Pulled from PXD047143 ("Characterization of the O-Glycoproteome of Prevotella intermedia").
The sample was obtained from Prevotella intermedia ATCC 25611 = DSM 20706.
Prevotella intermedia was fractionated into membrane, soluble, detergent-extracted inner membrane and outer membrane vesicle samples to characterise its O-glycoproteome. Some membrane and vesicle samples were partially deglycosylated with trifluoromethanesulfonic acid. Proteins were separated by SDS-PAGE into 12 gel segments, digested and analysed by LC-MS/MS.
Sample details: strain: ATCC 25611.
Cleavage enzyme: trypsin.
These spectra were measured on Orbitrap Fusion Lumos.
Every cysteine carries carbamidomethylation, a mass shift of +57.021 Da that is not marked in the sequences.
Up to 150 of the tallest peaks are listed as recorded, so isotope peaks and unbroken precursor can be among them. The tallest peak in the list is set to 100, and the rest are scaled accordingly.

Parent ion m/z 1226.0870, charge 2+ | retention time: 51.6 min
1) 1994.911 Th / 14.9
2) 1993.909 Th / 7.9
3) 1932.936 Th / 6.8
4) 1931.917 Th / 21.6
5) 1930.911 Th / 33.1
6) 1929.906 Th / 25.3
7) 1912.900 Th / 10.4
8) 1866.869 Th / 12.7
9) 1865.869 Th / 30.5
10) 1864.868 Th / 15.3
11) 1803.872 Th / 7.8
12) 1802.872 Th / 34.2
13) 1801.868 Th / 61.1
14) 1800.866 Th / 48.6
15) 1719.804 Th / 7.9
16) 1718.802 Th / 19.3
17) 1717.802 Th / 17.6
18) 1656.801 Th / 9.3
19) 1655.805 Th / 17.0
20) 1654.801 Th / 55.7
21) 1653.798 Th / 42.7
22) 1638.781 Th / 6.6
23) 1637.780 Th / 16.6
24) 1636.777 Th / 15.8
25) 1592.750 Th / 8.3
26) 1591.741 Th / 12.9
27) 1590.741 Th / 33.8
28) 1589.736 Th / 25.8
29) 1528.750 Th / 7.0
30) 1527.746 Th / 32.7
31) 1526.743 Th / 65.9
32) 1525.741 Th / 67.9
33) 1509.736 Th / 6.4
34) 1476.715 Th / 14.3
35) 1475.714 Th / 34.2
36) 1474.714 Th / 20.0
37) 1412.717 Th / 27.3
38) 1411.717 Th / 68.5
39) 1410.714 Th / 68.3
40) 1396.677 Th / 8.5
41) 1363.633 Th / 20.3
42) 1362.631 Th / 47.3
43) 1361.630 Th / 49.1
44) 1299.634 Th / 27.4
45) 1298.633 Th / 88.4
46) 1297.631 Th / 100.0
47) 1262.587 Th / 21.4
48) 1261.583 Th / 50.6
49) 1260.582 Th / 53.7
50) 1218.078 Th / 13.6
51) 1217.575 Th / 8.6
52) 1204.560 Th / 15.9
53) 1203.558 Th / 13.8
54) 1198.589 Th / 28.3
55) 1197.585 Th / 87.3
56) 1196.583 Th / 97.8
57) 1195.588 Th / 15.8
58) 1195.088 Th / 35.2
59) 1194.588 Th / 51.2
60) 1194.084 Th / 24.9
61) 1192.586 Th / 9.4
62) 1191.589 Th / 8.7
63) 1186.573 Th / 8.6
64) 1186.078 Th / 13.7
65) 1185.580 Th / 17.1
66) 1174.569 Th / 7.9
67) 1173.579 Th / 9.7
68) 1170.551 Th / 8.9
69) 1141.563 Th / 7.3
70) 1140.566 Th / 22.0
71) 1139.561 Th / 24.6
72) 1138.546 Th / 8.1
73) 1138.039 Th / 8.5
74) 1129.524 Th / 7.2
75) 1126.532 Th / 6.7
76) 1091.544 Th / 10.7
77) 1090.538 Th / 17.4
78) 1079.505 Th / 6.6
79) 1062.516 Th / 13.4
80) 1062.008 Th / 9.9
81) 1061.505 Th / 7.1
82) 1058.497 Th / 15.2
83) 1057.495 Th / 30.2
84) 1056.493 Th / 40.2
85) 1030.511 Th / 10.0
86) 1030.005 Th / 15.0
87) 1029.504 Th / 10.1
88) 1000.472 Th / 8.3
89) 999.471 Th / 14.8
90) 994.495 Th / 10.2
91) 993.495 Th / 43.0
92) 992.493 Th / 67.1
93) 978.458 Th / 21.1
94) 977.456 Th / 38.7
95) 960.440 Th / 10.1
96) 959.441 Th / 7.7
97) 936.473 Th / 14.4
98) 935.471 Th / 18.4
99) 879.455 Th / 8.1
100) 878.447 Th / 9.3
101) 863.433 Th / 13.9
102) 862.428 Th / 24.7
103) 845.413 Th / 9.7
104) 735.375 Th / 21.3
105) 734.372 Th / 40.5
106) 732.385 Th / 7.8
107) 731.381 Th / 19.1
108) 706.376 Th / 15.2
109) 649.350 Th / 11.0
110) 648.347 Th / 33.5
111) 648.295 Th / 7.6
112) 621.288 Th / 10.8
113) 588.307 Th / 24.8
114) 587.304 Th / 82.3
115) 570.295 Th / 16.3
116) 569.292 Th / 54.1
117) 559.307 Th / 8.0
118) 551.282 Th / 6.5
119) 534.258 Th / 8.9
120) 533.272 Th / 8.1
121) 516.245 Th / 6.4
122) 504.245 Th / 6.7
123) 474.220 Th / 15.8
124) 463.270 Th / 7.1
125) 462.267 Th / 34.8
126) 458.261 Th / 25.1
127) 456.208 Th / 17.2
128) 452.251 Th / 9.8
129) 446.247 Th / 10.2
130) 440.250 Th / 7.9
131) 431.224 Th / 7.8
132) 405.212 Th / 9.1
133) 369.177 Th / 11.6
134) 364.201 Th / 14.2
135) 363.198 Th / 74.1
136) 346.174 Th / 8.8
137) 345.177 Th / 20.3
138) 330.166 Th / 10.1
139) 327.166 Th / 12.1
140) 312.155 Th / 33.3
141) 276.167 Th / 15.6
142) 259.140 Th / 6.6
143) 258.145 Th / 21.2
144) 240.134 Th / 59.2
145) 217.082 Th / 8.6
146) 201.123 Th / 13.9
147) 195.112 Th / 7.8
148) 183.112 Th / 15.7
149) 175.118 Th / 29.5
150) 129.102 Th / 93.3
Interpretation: ISEKEFQDLTGFGGFM(ox)WVSTR
Chance of being right: 0.99
Mods: oxidation on M16
Calculated monoisotopic mass: 2450.1576 Da
Error: +0.7 ppm
Bonds covered: 17 of 20
Precursor neutral mass: 2450.159 Da
Peak assignments: 175.118: y1, 276.167: y2, 363.198: y3, 462.267: y4, 648.347: y5, 999.471: y8, 1056.493: y9, 1203.558: y10, 1260.582: y11, 1361.630: y12, 1474.714: y13, 1589.736: y14, 1717.802: y15, 1864.868: y16, 1993.909: y17, 1061.505: y18^2+, 201.123: b2, 330.166: b3, 458.261: b4, 587.304: b5, 734.372: b6, 862.428: b7, 977.456: b8, 1090.538: b9, 1191.589: b10, 259.140: y2-NH3, 346.174: y3-NH3, 731.381: y6-CH4SO, 878.447: y7-CH4SO, 935.471: y8-CH4SO, 992.493: y9-CH4SO, 1139.561: y10-CH4SO, 1196.583: y11-CH4SO, 1297.631: y12-CH4SO, 1410.714: y13-CH4SO, 1525.741: y14-CH4SO, 1653.798: y15-CH4SO, 1800.866: y16-CH4SO, 1929.906: y17-CH4SO, 1029.504: y18-CH4SO^2+, 183.112: b2-H2O, 312.155: b3-H2O, 440.250: b4-H2O, 569.292: b5-H2O, 959.441: b8-H2O, 1173.579: b10-H2O, 1079.505: b19-H2O^2+, 559.307: a5, 706.376: a6, 1194.084: prec-CH4SO^2+, 1217.575: prec-NH3^2+, 327.166: internal-SEK-H2O, 345.177: internal-SEK, 405.212: internal-KEF, 474.220: internal-SEKE, 504.245: internal-FQDL, 533.272: internal-KEFQ, 534.258: internal-EKEF, 364.201: y3 isotope, 463.270: y4 isotope, 570.295: b5-H2O isotope, 588.307: b5 isotope, 649.350: y5 isotope, 732.385: y6-CH4SO isotope, 735.375: b6 isotope, 863.433: b7 isotope, 879.455: y7-CH4SO isotope, 936.473: y8-CH4SO isotope, 978.458: b8 isotope, 993.495: y9-CH4SO isotope, 994.495: y9-CH4SO 2nd isotope, 1000.472: y8 isotope, 1030.005: y18-CH4SO^2+ isotope, 1030.511: y18-CH4SO^2+ 2nd isotope, 1057.495: y9 isotope, 1058.497: y9 2nd isotope, 1062.008: y18^2+ isotope, 1062.516: y18^2+ 2nd isotope, 1091.544: b9 isotope, 1140.566: y10-CH4SO isotope, 1141.563: y10-CH4SO 2nd isotope, 1192.586: b10 isotope, 1194.588: prec-CH4SO^2+ isotope, 1195.088: prec-CH4SO^2+ 2nd isotope, 1195.588: prec-CH4SO^2+ 3rd isotope, 1197.585: y11-CH4SO isotope, 1198.589: y11-CH4SO 2nd isotope, 1204.560: y10 isotope, 1218.078: prec-NH3^2+ isotope, 1261.583: y11 isotope, 1262.587: y11 2nd isotope, 1298.633: y12-CH4SO isotope, 1299.634: y12-CH4SO 2nd isotope, 1362.631: y12 isotope, 1363.633: y12 2nd isotope, 1411.717: y13-CH4SO isotope, 1412.717: y13-CH4SO 2nd isotope, 1475.714: y13 isotope, 1476.715: y13 2nd isotope, 1526.743: y14-CH4SO isotope, 1527.746: y14-CH4SO 2nd isotope, 1528.750: y14-CH4SO 3rd isotope, 1590.741: y14 isotope, 1591.741: y14 2nd isotope, 1592.750: y14 3rd isotope, 1654.801: y15-CH4SO isotope, 1655.805: y15-CH4SO 2nd isotope, 1656.801: y15-CH4SO 3rd isotope, 1718.802: y15 isotope, 1719.804: y15 2nd isotope, 1801.868: y16-CH4SO isotope, 1802.872: y16-CH4SO 2nd isotope, 1803.872: y16-CH4SO 3rd isotope, 1865.869: y16 isotope, 1866.869: y16 2nd isotope, 1930.911: y17-CH4SO isotope, 1931.917: y17-CH4SO 2nd isotope, 1932.936: y17-CH4SO 3rd isotope, 1994.911: y17 isotope